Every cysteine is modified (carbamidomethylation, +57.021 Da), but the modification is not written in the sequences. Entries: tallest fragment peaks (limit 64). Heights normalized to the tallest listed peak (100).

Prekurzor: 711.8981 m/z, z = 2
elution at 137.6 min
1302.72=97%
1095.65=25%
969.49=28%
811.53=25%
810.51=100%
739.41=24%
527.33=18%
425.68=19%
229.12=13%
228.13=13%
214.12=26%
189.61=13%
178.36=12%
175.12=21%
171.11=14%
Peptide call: GLGLLTEPDAPLAR, probability 90%
Modified residues: none | Molecular formula: C63H107N17O20 | Theoretical neutral mass: 1421.7878 Da | Mass error: -4.3 ppm | Share of listed intensity explained: 27% | Bond coverage: 6 of 13 | Precursor neutral mass: 1421.782 Da
Annotated peaks:
b(2) 171.11
y(1) 175.12
b(3) 228.13
y(5) 527.33
y(7) 739.41
y(9) 969.49

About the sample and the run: Sample organism: Pseudomonas aeruginosa PAO1. Conditions of this sample: material: cells; medium: M9 minimal medium; time: 16 h (mid-log phase). The digestion used trypsin. Measurements were performed with Q Exactive as the instrument.